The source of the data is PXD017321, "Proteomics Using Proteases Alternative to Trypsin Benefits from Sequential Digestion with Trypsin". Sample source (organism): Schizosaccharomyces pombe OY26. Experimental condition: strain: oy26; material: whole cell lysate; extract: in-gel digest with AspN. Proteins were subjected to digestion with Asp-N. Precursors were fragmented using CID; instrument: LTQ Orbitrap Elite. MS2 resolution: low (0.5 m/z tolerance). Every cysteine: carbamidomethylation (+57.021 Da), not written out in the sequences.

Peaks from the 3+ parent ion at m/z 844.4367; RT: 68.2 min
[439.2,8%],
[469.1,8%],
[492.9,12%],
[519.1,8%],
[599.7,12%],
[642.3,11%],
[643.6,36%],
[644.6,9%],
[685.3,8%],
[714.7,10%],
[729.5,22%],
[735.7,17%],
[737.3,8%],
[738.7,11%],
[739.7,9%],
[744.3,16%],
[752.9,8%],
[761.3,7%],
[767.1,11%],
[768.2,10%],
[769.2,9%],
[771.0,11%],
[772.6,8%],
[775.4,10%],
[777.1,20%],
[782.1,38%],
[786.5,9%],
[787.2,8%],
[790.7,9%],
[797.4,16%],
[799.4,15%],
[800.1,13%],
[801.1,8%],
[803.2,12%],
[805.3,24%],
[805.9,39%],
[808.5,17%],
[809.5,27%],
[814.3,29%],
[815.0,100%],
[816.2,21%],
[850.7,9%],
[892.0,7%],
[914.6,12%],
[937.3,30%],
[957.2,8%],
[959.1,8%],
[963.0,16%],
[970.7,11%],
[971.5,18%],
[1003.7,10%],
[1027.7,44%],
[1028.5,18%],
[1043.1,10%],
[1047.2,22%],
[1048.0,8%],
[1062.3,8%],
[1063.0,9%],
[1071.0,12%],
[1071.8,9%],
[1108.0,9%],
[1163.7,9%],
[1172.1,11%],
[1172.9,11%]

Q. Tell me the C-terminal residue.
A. Alanine (A).

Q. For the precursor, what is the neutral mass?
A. The calculation (m/z − 1.00728) × 3 returns 2530.288 Da.

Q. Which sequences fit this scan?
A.
1. DSVHGGRVKVYSPSTEKLICEVA (99%)

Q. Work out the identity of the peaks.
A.
y19^2: 1047.2
b4: 439.2
b8: 808.5
b12^2: 643.6
b14^2: 735.7
b16^2: 850.7
b17^2: 914.6
b19^2: 1027.7
b21^2: 1172.1
b21^3: 782.1
b22^3: 815.0

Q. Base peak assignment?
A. What appears at m/z 815.0 is b22^3, namely the first 22 residues (DSVHGGRVKVYSPSTEKLICEV), charge 3+.

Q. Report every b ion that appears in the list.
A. b4, b8, b12, b14, b16, b17, b19, b21 and b22.